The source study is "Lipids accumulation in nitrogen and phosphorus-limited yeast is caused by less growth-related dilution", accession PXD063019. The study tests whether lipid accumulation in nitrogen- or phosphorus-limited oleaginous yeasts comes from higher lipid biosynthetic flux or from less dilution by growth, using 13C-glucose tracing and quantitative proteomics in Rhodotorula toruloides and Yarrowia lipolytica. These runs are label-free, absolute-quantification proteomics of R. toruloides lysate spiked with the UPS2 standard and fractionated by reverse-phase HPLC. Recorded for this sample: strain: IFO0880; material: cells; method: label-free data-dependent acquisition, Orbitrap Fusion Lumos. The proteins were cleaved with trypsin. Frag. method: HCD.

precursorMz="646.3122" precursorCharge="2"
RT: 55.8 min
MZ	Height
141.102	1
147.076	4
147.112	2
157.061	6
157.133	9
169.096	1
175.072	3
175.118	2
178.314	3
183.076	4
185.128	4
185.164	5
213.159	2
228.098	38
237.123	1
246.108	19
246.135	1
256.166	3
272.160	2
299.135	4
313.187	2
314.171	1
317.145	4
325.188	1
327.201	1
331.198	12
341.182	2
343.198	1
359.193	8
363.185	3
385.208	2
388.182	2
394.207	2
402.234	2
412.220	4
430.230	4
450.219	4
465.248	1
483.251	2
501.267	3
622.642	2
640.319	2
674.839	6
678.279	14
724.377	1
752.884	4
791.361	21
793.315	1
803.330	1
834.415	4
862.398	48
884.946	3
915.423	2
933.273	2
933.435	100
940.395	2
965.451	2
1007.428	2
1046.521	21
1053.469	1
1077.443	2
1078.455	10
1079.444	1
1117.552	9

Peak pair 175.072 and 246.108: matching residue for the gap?
Spacing 71.036 -> alanine (A), residue mass 71.037.

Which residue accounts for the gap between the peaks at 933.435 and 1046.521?
The distance between the peaks is 113.086, which fits the residue mass of leucine or isoleucine (L/I), 113.084.

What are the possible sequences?
#1 SSAIAALC(+125.05)SSEK [99%]

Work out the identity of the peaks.
933.435 -> y8 | 862.398 -> y7 | 228.098 -> b3-H2O | 791.361 -> y6 | 1046.521 -> y9 | 246.108 -> b3 | 678.279 -> y5 | 331.198 -> a4 | 1117.552 -> y10 | 157.133 -> int(AI-CO) | 359.193 -> b4 | 157.061 -> b2-H2O | 430.230 -> b5 | 450.219 -> y4 | 412.220 -> b5-H2O | 185.128 -> int(AI) | 147.076 -> a2 | 175.072 -> b2 | 363.185 -> y3 | 501.267 -> b6 | 256.166 -> int(AIA) | 915.423 -> y8-H2O | 147.112 -> y1 | 402.234 -> a5 | 341.182 -> b4-H2O | 483.251 -> b6-H2O | 272.160 -> int(SAI) | 327.201 -> int(AIAA) | 343.198 -> int(SAIA)